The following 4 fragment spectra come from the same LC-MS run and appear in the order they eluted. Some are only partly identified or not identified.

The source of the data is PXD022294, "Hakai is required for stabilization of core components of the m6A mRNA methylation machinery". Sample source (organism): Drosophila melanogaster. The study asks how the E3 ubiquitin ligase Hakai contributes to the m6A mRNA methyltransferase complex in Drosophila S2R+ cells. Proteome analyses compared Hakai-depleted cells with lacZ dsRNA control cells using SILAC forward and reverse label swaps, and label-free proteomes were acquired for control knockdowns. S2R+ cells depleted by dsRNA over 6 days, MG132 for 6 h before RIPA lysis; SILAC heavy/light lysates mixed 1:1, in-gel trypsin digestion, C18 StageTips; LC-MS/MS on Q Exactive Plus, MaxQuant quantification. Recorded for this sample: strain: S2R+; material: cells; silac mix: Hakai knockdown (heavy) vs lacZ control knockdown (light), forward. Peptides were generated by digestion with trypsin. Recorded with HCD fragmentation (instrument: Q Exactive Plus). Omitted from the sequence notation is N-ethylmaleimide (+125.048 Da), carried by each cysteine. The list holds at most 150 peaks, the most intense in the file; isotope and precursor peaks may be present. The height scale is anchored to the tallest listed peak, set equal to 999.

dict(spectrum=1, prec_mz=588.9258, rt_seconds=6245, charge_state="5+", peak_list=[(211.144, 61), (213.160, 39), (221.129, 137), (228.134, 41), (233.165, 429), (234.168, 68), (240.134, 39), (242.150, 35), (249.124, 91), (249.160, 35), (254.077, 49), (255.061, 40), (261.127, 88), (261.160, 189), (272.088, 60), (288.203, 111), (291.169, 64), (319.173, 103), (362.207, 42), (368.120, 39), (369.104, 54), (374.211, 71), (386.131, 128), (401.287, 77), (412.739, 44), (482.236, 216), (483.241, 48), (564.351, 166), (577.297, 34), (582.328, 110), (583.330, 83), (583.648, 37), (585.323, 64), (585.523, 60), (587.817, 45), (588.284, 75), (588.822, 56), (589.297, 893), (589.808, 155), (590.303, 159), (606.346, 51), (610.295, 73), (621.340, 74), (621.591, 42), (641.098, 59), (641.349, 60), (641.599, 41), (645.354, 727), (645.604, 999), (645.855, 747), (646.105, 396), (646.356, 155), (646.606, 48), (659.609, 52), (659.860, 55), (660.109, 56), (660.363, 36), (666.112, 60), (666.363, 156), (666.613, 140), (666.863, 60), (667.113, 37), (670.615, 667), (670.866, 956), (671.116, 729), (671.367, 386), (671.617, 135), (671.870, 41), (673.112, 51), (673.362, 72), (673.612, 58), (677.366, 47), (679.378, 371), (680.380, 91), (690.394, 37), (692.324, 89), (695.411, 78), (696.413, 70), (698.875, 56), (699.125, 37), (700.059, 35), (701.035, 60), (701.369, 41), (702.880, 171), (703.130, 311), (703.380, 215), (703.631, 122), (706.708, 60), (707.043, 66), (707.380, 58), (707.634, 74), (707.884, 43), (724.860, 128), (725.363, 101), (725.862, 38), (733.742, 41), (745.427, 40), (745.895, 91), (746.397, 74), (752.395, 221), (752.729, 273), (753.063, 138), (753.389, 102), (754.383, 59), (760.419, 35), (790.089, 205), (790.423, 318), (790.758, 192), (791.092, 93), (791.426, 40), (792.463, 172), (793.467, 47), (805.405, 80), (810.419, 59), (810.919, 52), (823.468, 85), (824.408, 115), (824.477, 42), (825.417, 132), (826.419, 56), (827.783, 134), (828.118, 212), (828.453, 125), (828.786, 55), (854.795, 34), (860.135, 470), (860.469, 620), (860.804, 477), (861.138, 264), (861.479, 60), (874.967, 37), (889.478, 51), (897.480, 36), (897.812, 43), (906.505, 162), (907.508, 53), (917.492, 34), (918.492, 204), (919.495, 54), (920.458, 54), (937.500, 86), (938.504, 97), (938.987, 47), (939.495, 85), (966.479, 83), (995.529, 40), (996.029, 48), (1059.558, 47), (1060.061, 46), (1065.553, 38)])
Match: IFTPILHQIEKEHIRPITYQYGSR at M+1
Certainty: 0.99
Alternative assignments: none
Formula: C136H211N37O36 | Calculated mass: 2938.5817 Da
Matched peaks: 319.173 [y3], 482.236 [y4], 610.295 [y5], 677.366 [y11++], 745.895 [y12++], 810.419 [y13++], 938.987 [y15++], 995.529 [y16++], 1059.558 [y17++], 706.708 [y17+++], 752.395 [y18+++], 790.089 [y19+++], 827.783 [y20+++], 860.135 [y21+++], 261.160 [b2], 362.207 [b3], 233.165 [a2], 585.323 [precursor-NH3^5], 234.168 [a2 M+1], 483.241 [y4 M+1], 585.523 [precursor-NH3^5 M+1], 707.043 [y17+++ M+1], 707.380 [y17+++ M+2], 746.397 [y12++ M+1], 752.729 [y18+++ M+1], 753.063 [y18+++ M+2], 790.423 [y19+++ M+1], 790.758 [y19+++ M+2], 791.092 [y19+++ M+3], 810.919 [y13++ M+1], 828.118 [y20+++ M+1], 828.453 [y20+++ M+2], 828.786 [y20+++ M+3], 860.469 [y21+++ M+1], 860.804 [y21+++ M+2], 861.138 [y21+++ M+3], 939.495 [y15++ M+1], 996.029 [y16++ M+1], 1060.061 [y17++ M+1]

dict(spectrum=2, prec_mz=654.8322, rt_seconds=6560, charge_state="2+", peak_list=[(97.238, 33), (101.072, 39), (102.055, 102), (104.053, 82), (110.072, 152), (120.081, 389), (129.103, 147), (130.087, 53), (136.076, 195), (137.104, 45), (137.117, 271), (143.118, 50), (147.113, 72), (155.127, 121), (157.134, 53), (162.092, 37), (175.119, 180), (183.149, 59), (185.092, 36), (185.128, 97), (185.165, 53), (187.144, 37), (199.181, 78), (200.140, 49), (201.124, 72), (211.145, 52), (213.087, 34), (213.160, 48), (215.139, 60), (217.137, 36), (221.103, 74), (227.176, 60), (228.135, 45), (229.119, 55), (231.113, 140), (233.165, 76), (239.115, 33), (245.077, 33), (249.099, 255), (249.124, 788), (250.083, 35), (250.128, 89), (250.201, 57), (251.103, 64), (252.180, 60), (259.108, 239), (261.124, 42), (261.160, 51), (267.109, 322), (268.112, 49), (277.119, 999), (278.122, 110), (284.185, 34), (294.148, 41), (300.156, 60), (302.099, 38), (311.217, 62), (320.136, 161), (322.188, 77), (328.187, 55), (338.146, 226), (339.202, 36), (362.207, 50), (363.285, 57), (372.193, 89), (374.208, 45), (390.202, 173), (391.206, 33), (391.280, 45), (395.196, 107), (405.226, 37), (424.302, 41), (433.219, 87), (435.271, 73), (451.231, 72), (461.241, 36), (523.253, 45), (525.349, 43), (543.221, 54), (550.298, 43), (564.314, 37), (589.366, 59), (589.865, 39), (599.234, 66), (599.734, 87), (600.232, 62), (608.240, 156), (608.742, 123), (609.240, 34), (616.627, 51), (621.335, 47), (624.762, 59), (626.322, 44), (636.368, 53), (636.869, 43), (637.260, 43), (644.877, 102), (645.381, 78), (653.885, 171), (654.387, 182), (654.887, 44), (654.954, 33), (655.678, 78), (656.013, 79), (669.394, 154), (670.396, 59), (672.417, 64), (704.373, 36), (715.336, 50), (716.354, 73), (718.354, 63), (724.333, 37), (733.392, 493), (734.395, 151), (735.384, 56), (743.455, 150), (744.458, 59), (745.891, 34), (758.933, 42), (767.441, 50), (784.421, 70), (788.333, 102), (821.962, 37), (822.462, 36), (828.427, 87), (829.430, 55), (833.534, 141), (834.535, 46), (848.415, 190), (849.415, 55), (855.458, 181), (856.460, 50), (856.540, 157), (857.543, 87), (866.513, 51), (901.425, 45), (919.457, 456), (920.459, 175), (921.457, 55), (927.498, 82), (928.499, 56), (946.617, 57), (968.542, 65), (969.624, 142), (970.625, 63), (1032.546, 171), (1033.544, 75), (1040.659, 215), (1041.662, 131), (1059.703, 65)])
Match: [Acetyl]-SFIADPLQTM[Oxidation]K
Certainty: 0.75
Alternative assignments: none
Matched peaks: 147.113 [y1], 294.148 [y2], 395.196 [y3], 523.253 [y4], 733.392 [y6], 848.415 [y7], 919.457 [y8], 1032.546 [y9], 277.119 [b2], 390.202 [b3], 461.241 [b4], 129.103 [y1-H2O], 130.087 [y1-NH3], 669.394 [y6-CH4SO], 784.421 [y7-CH4SO], 855.458 [y8-CH4SO], 451.231 [y8-H2O++], 968.542 [y9-CH4SO], 259.108 [b2-H2O], 372.193 [b3-H2O], 102.055 [a1], 249.124 [a2], 362.207 [a3], 300.156 [IAD internal], 339.202 [PLQ internal], 101.072 [immonium Q], 104.053 [immonium M], 120.081 [immonium F], 250.128 [a2 M+1], 278.122 [b2 M+1], 391.206 [b3 M+1], 670.396 [y6-CH4SO M+1], 734.395 [y6 M+1], 849.415 [y7 M+1], 856.460 [y8-CH4SO M+1], 920.459 [y8 M+1], 921.457 [y8 M+2], 1033.544 [y9 M+1]

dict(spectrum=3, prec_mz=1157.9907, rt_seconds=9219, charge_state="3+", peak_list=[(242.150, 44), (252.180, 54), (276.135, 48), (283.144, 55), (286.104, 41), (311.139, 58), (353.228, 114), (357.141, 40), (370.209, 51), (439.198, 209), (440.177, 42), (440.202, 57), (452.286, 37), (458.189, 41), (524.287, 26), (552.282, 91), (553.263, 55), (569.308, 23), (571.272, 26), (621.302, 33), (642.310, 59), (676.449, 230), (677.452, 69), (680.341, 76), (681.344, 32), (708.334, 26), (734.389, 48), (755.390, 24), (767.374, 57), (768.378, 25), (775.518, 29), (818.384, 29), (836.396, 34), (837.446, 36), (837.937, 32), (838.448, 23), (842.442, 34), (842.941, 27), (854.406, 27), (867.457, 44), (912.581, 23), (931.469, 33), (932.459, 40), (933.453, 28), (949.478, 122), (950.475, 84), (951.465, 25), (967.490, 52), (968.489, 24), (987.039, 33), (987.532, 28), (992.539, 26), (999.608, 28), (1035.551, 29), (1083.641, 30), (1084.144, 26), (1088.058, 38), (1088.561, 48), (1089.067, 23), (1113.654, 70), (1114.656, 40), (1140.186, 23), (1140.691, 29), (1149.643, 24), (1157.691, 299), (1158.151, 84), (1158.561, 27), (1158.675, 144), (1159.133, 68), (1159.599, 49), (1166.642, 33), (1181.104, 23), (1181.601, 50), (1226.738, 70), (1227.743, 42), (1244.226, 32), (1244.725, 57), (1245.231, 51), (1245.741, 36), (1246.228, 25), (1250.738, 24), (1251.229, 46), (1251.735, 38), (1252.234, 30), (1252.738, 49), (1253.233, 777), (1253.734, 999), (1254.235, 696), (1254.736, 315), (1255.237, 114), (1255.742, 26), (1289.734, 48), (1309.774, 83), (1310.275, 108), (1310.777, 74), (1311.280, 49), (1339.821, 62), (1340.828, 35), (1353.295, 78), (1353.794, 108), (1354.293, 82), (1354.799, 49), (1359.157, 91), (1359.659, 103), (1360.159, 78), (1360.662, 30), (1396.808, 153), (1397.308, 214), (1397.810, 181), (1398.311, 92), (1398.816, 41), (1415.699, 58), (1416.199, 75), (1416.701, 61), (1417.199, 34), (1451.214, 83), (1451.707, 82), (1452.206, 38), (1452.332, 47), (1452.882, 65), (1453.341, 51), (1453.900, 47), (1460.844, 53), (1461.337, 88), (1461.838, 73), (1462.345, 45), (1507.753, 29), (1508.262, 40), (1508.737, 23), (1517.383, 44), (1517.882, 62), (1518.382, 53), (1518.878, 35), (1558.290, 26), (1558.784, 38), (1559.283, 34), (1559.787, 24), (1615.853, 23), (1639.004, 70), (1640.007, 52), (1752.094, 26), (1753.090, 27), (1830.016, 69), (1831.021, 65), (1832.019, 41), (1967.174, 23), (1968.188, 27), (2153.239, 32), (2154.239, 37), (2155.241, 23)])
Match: YFQLQSSIPELQASQLSVLLLNSHVPLITPK[Label:13C(6)15N(2)]
Certainty: 0.99
Alternative assignments: none
Formula: C154[13C]6H259N37[15N]2O46 | Calculated mass: 3470.9268 Da
Matched peaks: 252.180 [y2], 353.228 [y3], 676.449 [y6], 775.518 [y7], 912.581 [y8], 999.608 [y9], 1113.654 [y10], 1226.738 [y11], 1339.821 [y12], 1639.004 [y15], 1752.094 [y16], 1967.174 [y18], 1083.641 [y20++], 1140.186 [y21++], 1253.233 [y23++], 1309.774 [y24++], 1353.295 [y25++], 1396.808 [y26++], 1460.844 [y27++], 1517.383 [y28++], 311.139 [b2], 439.198 [b3], 552.282 [b4], 680.341 [b5], 767.374 [b6], 854.406 [b7], 967.490 [b8], 1244.226 [y23-H2O++], 1244.725 [y23-NH3++], 1452.332 [y27-NH3++], 836.396 [b7-H2O], 949.478 [b8-H2O], 283.144 [a2], 524.287 [a4], 242.150 [QL internal], 276.135 [FQ internal], 370.209 [QLQ internal], 440.202 [b3 M+1], 677.452 [y6 M+1], 681.344 [b5 M+1], 768.378 [b6 M+1], 950.475 [b8-H2O M+1], 968.489 [b8 M+1], 1084.144 [y20++ M+1], 1114.656 [y10 M+1], 1140.691 [y21++ M+1], 1227.743 [y11 M+1], 1245.231 [y23-NH3++ M+1], 1245.741 [y23-NH3++ M+2], 1253.734 [y23++ M+1], 1254.235 [y23++ M+2], 1254.736 [y23++ M+3], 1310.275 [y24++ M+1], 1310.777 [y24++ M+2], 1311.280 [y24++ M+3], 1340.828 [y12 M+1], 1353.794 [y25++ M+1], 1354.293 [y25++ M+2], 1354.799 [y25++ M+3], 1397.308 [y26++ M+1], 1397.810 [y26++ M+2], 1398.311 [y26++ M+3], 1461.337 [y27++ M+1], 1461.838 [y27++ M+2], 1462.345 [y27++ M+3], 1517.882 [y28++ M+1], 1518.382 [y28++ M+2], 1518.878 [y28++ M+3], 1640.007 [y15 M+1], 1753.090 [y16 M+1], 1968.188 [y18 M+1]

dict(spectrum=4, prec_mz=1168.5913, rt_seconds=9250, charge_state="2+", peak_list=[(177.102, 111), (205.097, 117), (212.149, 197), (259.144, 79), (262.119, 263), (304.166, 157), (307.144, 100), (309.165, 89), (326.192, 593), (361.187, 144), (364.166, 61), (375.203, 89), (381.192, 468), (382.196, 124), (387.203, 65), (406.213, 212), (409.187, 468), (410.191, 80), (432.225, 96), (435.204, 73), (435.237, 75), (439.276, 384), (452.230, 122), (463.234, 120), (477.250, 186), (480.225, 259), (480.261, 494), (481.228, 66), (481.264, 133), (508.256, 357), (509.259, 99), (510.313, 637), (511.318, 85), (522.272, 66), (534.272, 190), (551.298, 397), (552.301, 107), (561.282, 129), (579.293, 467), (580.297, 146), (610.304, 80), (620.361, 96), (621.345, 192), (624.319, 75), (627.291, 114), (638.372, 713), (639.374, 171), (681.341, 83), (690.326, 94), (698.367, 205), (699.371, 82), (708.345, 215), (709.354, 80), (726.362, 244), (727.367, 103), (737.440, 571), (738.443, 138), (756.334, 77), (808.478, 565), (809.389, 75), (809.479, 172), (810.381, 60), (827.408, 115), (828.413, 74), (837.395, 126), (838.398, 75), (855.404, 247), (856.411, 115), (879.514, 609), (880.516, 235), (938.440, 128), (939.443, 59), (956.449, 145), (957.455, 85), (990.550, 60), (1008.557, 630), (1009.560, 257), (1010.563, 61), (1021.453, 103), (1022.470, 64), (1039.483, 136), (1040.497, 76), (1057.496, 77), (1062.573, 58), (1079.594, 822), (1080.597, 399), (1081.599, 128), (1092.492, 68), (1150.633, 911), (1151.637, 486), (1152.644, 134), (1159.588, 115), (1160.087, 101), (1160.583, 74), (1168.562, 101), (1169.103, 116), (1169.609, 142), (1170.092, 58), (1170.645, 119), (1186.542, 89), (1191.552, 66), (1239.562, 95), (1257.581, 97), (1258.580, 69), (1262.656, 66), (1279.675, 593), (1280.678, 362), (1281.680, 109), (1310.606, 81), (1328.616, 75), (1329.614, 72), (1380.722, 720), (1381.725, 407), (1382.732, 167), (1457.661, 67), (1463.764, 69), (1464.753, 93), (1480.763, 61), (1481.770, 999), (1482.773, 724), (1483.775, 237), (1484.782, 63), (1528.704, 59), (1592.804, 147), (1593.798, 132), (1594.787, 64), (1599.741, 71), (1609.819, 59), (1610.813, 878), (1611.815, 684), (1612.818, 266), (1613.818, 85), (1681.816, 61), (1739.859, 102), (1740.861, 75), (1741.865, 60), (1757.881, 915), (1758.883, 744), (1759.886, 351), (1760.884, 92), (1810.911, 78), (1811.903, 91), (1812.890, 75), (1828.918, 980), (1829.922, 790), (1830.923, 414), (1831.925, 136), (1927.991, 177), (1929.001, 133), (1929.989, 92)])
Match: GFGFVAFETTEAAEAAVQALNGK[Label:13C(6)15N(2)]
Certainty: 0.99
Alternative assignments: none
Formula: C99[13C]6H158N24[15N]2O34 | Calculated mass: 2335.1576 Da
Matched peaks: 212.149 [y2], 326.192 [y3], 439.276 [y4], 510.313 [y5], 638.372 [y6], 737.440 [y7], 808.478 [y8], 879.514 [y9], 1008.557 [y10], 1079.594 [y11], 1150.633 [y12], 1279.675 [y13], 1380.722 [y14], 1481.770 [y15], 1610.813 [y16], 1757.881 [y17], 1828.918 [y18], 1927.991 [y19], 205.097 [b2], 262.119 [b3], 409.187 [b4], 508.256 [b5], 579.293 [b6], 726.362 [b7], 855.404 [b8], 956.449 [b9], 1057.496 [b10], 1186.542 [b11], 1257.581 [b12], 1328.616 [b13], 1457.661 [b14], 1528.704 [b15], 1599.741 [b16], 309.165 [y3-NH3], 621.345 [y6-NH3], 990.550 [y10-H2O], 1062.573 [y11-NH3], 1262.656 [y13-NH3], 1463.764 [y15-H2O], 1464.753 [y15-NH3], 1592.804 [y16-H2O], 1739.859 [y17-H2O], 1810.911 [y18-H2O], 561.282 [b6-H2O], 708.345 [b7-H2O], 837.395 [b8-H2O], 938.440 [b9-H2O], 1039.483 [b10-H2O], 1239.562 [b12-H2O], 1310.606 [b13-H2O], 177.102 [a2], 381.192 [a4], 480.261 [a5], 551.298 [a6], 698.367 [a7], 827.408 [a8], 1159.588 [precursor-H2O++], 304.166 [GFV internal], 375.203 [GFVA internal], 382.196 [a4 M+1], 410.191 [b4 M+1], 481.264 [a5 M+1], 509.259 [b5 M+1], 511.318 [y5 M+1], 552.301 [a6 M+1], 580.297 [b6 M+1], 639.374 [y6 M+1], 699.371 [a7 M+1], 709.354 [b7-H2O M+1], 727.367 [b7 M+1], 738.443 [y7 M+1], 809.479 [y8 M+1], 828.413 [a8 M+1], 838.398 [b8-H2O M+1], 856.411 [b8 M+1], 880.516 [y9 M+1], 939.443 [b9-H2O M+1], 957.455 [b9 M+1], 1009.560 [y10 M+1], 1010.563 [y10 M+2], 1080.597 [y11 M+1], 1081.599 [y11 M+2], 1151.637 [y12 M+1], 1152.644 [y12 M+2], 1160.087 [precursor-H2O++ M+1], 1160.583 [precursor-H2O++ M+2], 1258.580 [b12 M+1], 1280.678 [y13 M+1], 1281.680 [y13 M+2], 1329.614 [b13 M+1], 1381.725 [y14 M+1], 1382.732 [y14 M+2], 1482.773 [y15 M+1], 1483.775 [y15 M+2], 1484.782 [y15 M+3], 1593.798 [y16-H2O M+1], 1611.815 [y16 M+1], 1612.818 [y16 M+2], 1613.818 [y16 M+3], 1740.861 [y17-H2O M+1], 1741.865 [y17-H2O M+2], 1758.883 [y17 M+1], 1759.886 [y17 M+2], 1760.884 [y17 M+3], 1811.903 [y18-H2O M+1], 1829.922 [y18 M+1], 1830.923 [y18 M+2], 1831.925 [y18 M+3], 1929.001 [y19 M+1], 1929.989 [y19 M+2]